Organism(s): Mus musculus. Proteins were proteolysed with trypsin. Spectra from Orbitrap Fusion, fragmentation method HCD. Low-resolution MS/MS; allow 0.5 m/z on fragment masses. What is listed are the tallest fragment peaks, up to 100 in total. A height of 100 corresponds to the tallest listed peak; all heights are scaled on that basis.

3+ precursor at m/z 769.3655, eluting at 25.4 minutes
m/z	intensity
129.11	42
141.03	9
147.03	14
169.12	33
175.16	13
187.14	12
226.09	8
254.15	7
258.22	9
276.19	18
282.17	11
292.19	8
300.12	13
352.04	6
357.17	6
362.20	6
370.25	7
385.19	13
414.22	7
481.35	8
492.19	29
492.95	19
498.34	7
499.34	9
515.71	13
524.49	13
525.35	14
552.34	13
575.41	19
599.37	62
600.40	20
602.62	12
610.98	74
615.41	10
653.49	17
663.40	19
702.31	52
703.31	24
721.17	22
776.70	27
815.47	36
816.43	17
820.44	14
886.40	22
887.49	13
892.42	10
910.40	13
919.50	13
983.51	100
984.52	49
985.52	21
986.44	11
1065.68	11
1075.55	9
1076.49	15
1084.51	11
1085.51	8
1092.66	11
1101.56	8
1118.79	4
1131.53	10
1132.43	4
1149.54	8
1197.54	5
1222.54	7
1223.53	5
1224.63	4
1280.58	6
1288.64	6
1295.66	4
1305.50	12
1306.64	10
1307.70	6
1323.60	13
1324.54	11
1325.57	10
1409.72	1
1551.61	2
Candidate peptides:
#1 SSPVNNHSSPSQTPALCPPETR (90%)
Modified residues: none
Chemical formula: C95H152N30O35S
Calculated mass: 2305.0757 Da
Intensity explained: 49%
Bond coverage: 9 of 21
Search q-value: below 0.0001
Source protein: Centrosomal protein of 170 kDa (Cep170, Q6A065)
Taxon: Mus musculus
Neutral mass: 2305.075 Da
Fragment ions: 147.03 -> a2 | 175.16 -> y1 | 254.15 -> b3-H2O | 258.22 -> y2-H2O | 276.19 -> y2 | 300.12 -> y5++ or b6++ | 492.19 -> y9++ | 599.37 -> y5 | 600.40 -> y5 13C | 653.49 -> b13-H2O++ | 702.31 -> y6 | 703.31 -> y6 13C | 815.47 -> y7 | 816.43 -> y7 13C | 886.40 -> y8 | 887.49 -> y8 13C | 892.42 -> b9-H2O | 910.40 -> b9 | 983.51 -> y9 | 984.52 -> y9 13C | 1076.49 -> b11-H2O | 1084.51 -> y10 | 1085.51 -> y10 13C | 1222.54 -> b12 | 1223.53 -> b12 13C | 1295.66 -> a13 | 1323.60 -> b13 | 1324.54 -> b13 13C